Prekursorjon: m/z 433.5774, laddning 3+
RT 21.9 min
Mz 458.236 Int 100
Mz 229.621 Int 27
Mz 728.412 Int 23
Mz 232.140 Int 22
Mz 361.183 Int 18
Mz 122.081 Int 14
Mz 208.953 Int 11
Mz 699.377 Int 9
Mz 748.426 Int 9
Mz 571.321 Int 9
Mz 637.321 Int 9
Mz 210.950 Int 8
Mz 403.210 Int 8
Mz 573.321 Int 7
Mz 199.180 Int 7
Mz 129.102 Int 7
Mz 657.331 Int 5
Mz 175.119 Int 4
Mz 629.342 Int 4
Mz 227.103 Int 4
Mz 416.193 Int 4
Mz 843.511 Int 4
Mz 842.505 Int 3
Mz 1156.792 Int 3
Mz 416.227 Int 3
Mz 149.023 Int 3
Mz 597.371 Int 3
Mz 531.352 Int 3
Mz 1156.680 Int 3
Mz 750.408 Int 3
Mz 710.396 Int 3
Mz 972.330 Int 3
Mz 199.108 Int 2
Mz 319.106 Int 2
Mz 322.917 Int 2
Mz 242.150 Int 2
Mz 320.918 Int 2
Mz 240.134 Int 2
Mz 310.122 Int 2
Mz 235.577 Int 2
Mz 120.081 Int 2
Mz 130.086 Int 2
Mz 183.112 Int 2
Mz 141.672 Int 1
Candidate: VKQLMGALPEGR [0.90]
PTMs: none; Formula: C56H99N17O16S; Precursor mass error: -5.6 ppm; Share of listed intensity explained: 61%; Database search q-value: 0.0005; Protein's organism: Spironucleus salmonicida; Residues the ladder does not order: V1-M5, G6-A7
Labelled peaks:
m/z 175.119: y1+
m/z 232.140: y2+
m/z 361.183: y3+
m/z 458.236: y4+
m/z 229.621: y4++
m/z 571.321: y5+
m/z 699.377: y7+
m/z 728.412: b7+
m/z 710.396: b7-H2O+
m/z 199.108: int. PE-CO
m/z 227.103: int. PE
m/z 242.150: int. QL

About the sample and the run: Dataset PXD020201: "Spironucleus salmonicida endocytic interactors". The biological material was derived from Spironucleus salmonicida. Recorded for this sample: extract: native anti-HA co-immunoprecipitation eluate. Enzymatic digestion was performed using trypsin. Acquisition instrument: Orbitrap Fusion Lumos.